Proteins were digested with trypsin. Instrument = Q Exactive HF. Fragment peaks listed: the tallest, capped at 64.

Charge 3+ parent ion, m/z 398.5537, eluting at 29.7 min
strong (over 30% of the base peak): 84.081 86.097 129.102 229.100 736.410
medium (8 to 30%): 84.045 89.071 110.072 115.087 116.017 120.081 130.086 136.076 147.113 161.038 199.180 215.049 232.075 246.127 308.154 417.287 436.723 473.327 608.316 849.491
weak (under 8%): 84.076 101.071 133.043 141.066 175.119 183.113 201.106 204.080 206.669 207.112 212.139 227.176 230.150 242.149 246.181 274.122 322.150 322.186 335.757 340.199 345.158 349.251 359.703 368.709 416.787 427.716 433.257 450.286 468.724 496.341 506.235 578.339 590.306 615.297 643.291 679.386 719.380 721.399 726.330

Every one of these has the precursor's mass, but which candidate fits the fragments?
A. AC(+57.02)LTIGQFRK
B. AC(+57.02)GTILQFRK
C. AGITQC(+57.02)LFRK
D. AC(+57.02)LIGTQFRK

Pick D, AC(+57.02)LIGTQFRK.

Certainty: high, 99%
Marked peaks: [(84.05, "imm(Q-NH3)"), (84.08, "imm(K-NH3)"), (86.10, "imm(L/I)"), (101.07, "imm(Q)"), (120.08, "imm(F)"), (129.10, "y1-H2O"), (130.09, "y1-NH3"), (133.04, "imm(C(cam))"), (147.11, "y1"), (204.08, "a2"), (232.08, "b2"), (340.20, "y5(2+)"), (345.16, "b3"), (359.70, "y6-H2O(2+)"), (368.71, "y6(2+)"), (433.26, "y3-NH3"), (450.29, "y3"), (578.34, "y4"), (679.39, "y5"), (719.38, "y6-NH3"), (736.41, "y6"), (849.49, "y7")]